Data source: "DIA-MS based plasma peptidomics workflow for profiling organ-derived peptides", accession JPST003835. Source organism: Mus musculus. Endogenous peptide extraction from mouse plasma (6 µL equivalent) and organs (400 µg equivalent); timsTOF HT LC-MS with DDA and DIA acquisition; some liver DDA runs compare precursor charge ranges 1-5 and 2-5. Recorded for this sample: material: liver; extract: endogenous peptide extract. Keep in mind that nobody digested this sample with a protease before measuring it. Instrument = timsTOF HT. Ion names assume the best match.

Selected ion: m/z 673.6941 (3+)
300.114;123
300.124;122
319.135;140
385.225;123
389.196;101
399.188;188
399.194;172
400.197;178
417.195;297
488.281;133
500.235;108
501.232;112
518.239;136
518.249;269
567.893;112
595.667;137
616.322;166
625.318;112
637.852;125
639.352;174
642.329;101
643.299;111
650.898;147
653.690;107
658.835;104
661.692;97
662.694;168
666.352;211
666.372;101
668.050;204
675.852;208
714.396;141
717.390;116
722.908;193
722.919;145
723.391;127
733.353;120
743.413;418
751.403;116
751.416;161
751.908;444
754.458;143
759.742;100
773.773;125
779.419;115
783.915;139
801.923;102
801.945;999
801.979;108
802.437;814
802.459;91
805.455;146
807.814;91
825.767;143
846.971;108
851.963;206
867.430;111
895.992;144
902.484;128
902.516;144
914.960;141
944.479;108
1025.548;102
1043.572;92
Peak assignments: 805.455 y7, 637.852 y11++, 666.372 y12++ +G, 722.908 y13++ +L, 751.416 y14++ +G, 801.945 y15++ +T, 417.195 b4, 518.249 b5 +T, 714.396 y13-NH3++, 300.124 b3-H2O, 399.188 b4-H2O, 500.235 b5-H2O
Top candidate: DTTVTGLGRGQQQVFKGLN [90%]
Precursor error: +3.0 ppm
Share of listed intensity explained: 26%
Cleavages seen: 6 of 18
From protein: Trifunctional enzyme subunit alpha, mitochondrial (Hadha, Q8BMS1)
Neutral mass: 2018.060 Da
Order not fixed by the main ion series: D1-V4, R9-Q12, Q13-N19